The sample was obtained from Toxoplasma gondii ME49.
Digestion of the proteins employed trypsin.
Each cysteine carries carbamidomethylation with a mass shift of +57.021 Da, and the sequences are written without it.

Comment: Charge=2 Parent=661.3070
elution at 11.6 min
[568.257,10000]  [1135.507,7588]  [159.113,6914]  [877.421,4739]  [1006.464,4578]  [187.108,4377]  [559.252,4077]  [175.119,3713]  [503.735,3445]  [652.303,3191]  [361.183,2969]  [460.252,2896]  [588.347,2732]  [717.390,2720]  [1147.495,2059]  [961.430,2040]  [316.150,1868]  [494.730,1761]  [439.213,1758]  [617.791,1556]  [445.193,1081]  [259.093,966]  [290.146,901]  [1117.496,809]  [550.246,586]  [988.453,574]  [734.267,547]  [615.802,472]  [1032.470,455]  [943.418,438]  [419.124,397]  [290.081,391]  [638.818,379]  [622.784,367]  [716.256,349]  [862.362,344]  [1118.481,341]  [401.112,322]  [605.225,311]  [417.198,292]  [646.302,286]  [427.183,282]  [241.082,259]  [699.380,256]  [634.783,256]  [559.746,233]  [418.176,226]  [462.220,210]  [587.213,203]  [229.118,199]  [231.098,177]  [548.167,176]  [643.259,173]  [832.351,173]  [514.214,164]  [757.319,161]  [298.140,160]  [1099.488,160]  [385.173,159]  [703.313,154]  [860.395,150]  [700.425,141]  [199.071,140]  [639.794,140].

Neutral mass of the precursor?
In daltons, 1320.599, from (m/z − 1.00728) × 2.

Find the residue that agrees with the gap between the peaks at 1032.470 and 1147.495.
They sit 115.025 apart, and that matches aspartate (D) (residue mass 115.027).

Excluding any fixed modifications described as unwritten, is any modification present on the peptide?
Negative.

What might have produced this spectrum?
SVEECEKVADR
Estimated confidence: 99%

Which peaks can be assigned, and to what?
y1 = 175.119 | y2 = 290.146 | y3 = 361.183 | y4 = 460.252 | y5 = 588.347 | y6 = 717.390 | y7 = 877.421 | y7²⁺ = 439.213 | y8 = 1006.464 | y8²⁺ = 503.735 | y9 = 1135.507 | y9²⁺ = 568.257 | y10²⁺ = 617.791 | b2 = 187.108 | b3 = 316.150 | b4 = 445.193 | b5 = 605.225 | b6 = 734.267 | b7 = 862.362 | b8 = 961.430 | b9 = 1032.470 | b10 = 1147.495 | y6-H2O = 699.380 | y7-NH3 = 860.395 | y8-H2O = 988.453 | y8-H2O²⁺ = 494.730 | y9-H2O = 1117.496 | y9-NH3 = 1118.481 | y9-H2O²⁺ = 559.252 | y9-NH3²⁺ = 559.746 | b3-H2O = 298.140 | b4-H2O = 427.183 | b5-H2O = 587.213 | b6-H2O = 716.256 | b8-H2O = 943.418 | a2 = 159.113 | a4 = 417.198 | prec-H2O²⁺ = 652.303 | int VE = 229.118 | int EE-CO = 231.098 | int EE-H2O = 241.082 | int EE = 259.093 | int EC = 290.081 | int EEC-H2O = 401.112 | int CEK = 418.176 | int EEC = 419.124 | int EECE = 548.167

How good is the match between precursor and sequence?
The deviation from the calculated m/z of 661.3063 is +1.1 ppm.

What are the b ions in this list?
b2, b3, b4, b5, b6, b7, b8, b9 and b10.

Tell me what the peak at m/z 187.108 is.
The ion observed at m/z 187.108 is b2. It represents the first 2 residues (SV), charge 1+.